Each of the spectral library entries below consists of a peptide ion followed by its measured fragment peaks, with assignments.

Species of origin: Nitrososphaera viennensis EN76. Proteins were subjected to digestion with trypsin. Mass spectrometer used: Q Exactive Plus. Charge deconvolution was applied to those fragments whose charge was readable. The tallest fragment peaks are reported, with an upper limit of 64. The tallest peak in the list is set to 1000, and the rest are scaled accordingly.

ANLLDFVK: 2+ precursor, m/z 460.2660
72.081:63 [imm V], 84.081:54 [imm K-17], 86.097:385 [imm L/I], 87.056:29 [imm N]
88.040:18 [imm D], 99.056:19, 120.081:126 [imm F], 129.102:98 [y1-18]
130.086:116 [y1-17], 141.066:271, 147.113:322 [y1], 152.034:26
158.092:119 [a2], 169.061:360 [b2-17], 186.087:1000 [b2], 199.180:50 [int LL-28]
200.139:104 [int NL-28], 219.149:45, 227.174:27 [int LL], 228.134:21 [int NL]
235.108:65 [int DF-28], 246.181:212 [y2], 254.150:342, 263.102:204 [int DF]
272.159:10, 282.144:24 [b3-17], 296.195:14, 299.171:107 [b3]
322.213:12, 342.203:92 [int LLD], 349.225:14, 362.171:52 [int DFV]
367.234:281, 376.186:164 [int LDF], 393.250:185 [y3], 395.230:17 [b4-17]
407.721:56, 447.262:13, 475.253:50 [int LDFV], 489.273:21 [int LLDF]
491.250:12 [y4-17], 508.276:562 [y4], 621.359:372 [y5], 734.444:323 [y6]
831.462:27 [y7-17], 848.481:16 [y7]
P(correct): 99%

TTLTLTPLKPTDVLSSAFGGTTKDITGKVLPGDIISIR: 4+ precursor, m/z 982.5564
277.155:30, 298.176:87 [b3-18], 316.186:33 [b3], 339.239:80 [int PLK]
381.213:24, 399.224:70 [b4-18], 417.234:74 [b4], 440.286:35 [int TPLK]
492.298:19 [y9^2+], 494.297:45, 499.324:21, 512.307:79 [b5-18]
530.321:43 [b5], 577.331:26, 595.346:63, 601.404:98 [y5]
613.354:85 [b6-18], 631.367:64 [b6], 751.437:51, 773.448:28 [y7]
853.483:19 [y8-17], 864.517:28, 870.505:1000 [y8], 951.554:33
959.515:30, 965.557:22, 992.562:19, 1082.656:152 [y10]
1091.602:30, 1106.595:16, 1171.671:76, 1205.674:20
1218.166:70, 1282.727:128 [b12], 1318.739:28, 1368.811:52 [y13]
1381.794:151 [b13], 1479.847:34, 1481.897:18 [y14], 1494.883:37 [b14]
1563.874:27, 1587.799:33, 1632.925:42, 1703.958:34
1721.968:21 [b17-18], 1985.165:36, 2041.164:311 [y20], 2188.238:370 [y21]
2217.224:27, 2259.274:148 [y22], 2346.306:144 [y23], 2415.294:15
2433.339:189 [y24], 2446.313:33 [b24], 2546.421:51 [y25], 2733.477:19
2845.560:39 [b28], 2958.627:163 [y29], 3056.708:16, 3086.711:28 [y30]
3296.845:202 [y32], 3397.894:122 [y33], 3612.049:30 [y35], 3926.227:139
P(correct): 99%

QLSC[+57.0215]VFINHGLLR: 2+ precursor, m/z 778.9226
110.072:39 [imm H], 118.738:26, 119.082:36, 129.102:64
133.043:145 [imm C(cam)], 147.113:30, 175.119:247 [y1], 183.150:22
196.144:149, 197.129:315, 214.155:608 [a2], 223.527:36
224.139:83 [b2-18], 225.124:148 [b2-17], 234.091:39, 242.150:278 [b2]
248.070:43 [int SC[+57.0215]], 256.129:22, 262.086:81, 284.171:23
311.172:82 [b3-18], 312.156:91 [b3-17], 319.107:34, 329.182:167 [b3]
347.136:43 [int SC[+57.0215]V], 363.167:103, 381.178:55, 454.174:90
458.309:194 [y4], 471.202:40 [b4-18], 472.188:41 [b4-17], 479.263:39
480.246:187, 504.523:21, 534.825:26 [y9^2+], 541.313:19
543.262:21, 570.275:22 [b5-18], 571.261:40, 595.367:175 [y5]
615.335:25, 703.378:20, 709.410:590 [y6], 770.909:204
822.495:422 [y7], 850.515:295, 897.495:20, 958.540:22
963.611:23, 969.563:1000 [y8], 991.701:21, 1028.557:29
1067.754:21, 1068.039:21, 1068.628:366 [y9], 1077.653:39
1120.221:22, 1228.658:256 [y10], 1240.697:23, 1297.730:25
1315.694:908 [y11], 1538.822:453
P(correct): 99%

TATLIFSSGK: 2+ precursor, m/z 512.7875
74.061:395 [a1], 80.050:63, 84.045:102, 84.081:89 [imm K-17]
86.097:348 [imm L/I], 100.076:12, 101.071:93, 110.072:16
120.081:32 [imm F], 129.102:64 [y1-18], 130.086:17 [y1-17], 136.076:19
145.097:1000 [a2], 147.113:62 [y1], 169.062:10, 169.133:14
173.092:681 [b2], 187.144:270 [int TL-28], 193.098:17, 197.128:45 [int TL-18]
199.181:15 [int LI-28], 204.135:87 [y2], 215.139:190 [int TL], 223.871:18
227.174:27 [int LI], 229.117:13, 230.115:16, 235.109:15 [int FS]
256.129:203 [b3-18], 261.161:22 [int IF], 268.165:27, 274.139:182 [b3]
291.166:156 [y3], 310.215:16 [int TLI-18], 328.223:32 [int TLI], 341.218:71
369.212:82 [b4-18], 378.198:248 [y4], 417.734:12, 453.259:17 [y9-18^2+]
507.255:16 [y5-18], 525.267:467 [y5], 527.231:11, 617.676:11
638.350:544 [y6], 683.985:11, 707.343:12, 711.337:12
751.435:225 [y7], 852.484:399 [y8]
P(correct): 99%

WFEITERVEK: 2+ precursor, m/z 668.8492
111.970:25, 120.081:135 [imm F], 129.102:199 [y1-18], 130.065:125
130.086:72 [y1-17], 132.081:72, 147.113:165 [y1], 149.045:45
158.060:107, 159.092:905 [imm W], 167.057:45, 170.060:177
172.186:21, 175.119:29, 215.141:23 [int IT], 234.128:257
258.143:26 [y2-18], 261.139:26, 273.018:21, 285.009:54
289.133:488, 299.061:32, 306.159:714 [a2], 317.131:80
333.573:23, 334.155:315 [b2], 341.019:25, 342.017:30
355.068:188, 356.292:22, 359.026:734, 430.090:26
431.085:51, 446.171:65, 463.194:169 [b3], 470.103:23
493.265:28 [y8-18^2+], 531.327:34 [y4], 639.989:22, 643.830:21
660.344:169 [parent-17^2+], 761.417:363 [y6], 762.406:119, 850.128:24
857.440:55, 874.502:412 [y7], 875.483:45, 886.494:28
985.524:60 [y8-18], 1003.539:1000 [y8], 1015.520:27, 1150.606:358 [y9]
1188.603:35, 1190.563:51, 1336.693:244 [parent]
P(correct): 99%